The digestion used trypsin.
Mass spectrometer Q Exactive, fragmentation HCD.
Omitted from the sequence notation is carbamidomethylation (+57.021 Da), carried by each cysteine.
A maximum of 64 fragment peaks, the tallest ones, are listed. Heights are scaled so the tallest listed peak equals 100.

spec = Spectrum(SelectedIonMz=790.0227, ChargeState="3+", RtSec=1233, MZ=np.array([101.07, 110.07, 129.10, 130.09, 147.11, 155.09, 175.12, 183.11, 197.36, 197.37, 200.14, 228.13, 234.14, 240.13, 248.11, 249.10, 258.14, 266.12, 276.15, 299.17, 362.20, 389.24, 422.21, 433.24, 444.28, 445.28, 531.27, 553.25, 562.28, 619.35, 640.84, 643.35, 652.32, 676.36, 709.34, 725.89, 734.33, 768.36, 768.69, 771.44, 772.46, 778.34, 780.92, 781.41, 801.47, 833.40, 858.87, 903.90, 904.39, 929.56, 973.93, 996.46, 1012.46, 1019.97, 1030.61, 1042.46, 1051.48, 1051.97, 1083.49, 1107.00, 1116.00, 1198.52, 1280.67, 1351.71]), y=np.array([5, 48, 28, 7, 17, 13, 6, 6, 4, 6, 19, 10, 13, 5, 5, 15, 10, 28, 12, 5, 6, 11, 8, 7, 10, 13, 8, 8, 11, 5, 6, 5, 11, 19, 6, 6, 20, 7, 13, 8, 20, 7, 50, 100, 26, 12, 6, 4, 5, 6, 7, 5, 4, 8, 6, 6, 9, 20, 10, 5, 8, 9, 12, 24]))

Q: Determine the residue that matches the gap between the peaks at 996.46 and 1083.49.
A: The gap equals 87.03 and corresponds to serine (S), which has a residue mass of 87.03.

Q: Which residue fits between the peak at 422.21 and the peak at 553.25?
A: Between the peaks lies a gap of 131.04, matching methionine (M), for which the residue mass is 131.04.

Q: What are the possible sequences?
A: {"HQGVMVGM(+15.99)GQ(+0.98)KDSYVGDEAQSK": 0.95}

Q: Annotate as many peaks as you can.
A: 101.07 = Imm-Q, 110.07 = Imm-H, 129.10 = y1-H2O, 130.09 = y1-NH3, 147.11 = y1, 234.14 = y2, 248.11 = b2-H2O, 249.10 = b2-NH3, 266.12 = b2, 362.20 = y3, 422.21 = b4, 433.24 = y4, 553.25 = b5, 562.28 = y5, 652.32 = b6, 709.34 = b7, 734.33 = y7, 768.69 = precursor-CH4SO^3+, 833.40 = y8, 858.87 = y16^2+, 903.90 = b17^2+, 904.39 = b17^2+ iso1, 973.93 = y18^2+, 996.46 = y9, 1019.97 = y20-CH4SO^2+, 1051.97 = y20^2+, 1083.49 = y10, 1107.00 = y21-H2O^2+, 1116.00 = y21^2+, 1198.52 = y11

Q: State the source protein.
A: Actin, cytoplasmic 2 (ACTG1, P63261), residues 40 to 61; number of other genes with the same peptide: 5.

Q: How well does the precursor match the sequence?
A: That is an error of -0.4 ppm, since the calculated m/z is 790.0230.

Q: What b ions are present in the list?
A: b2, b4, b5, b6, b7 and b17.

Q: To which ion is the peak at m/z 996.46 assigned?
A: m/z 996.46 is identified as y9, representing the last 9 residues (YVGDEAQSK), charge 1+.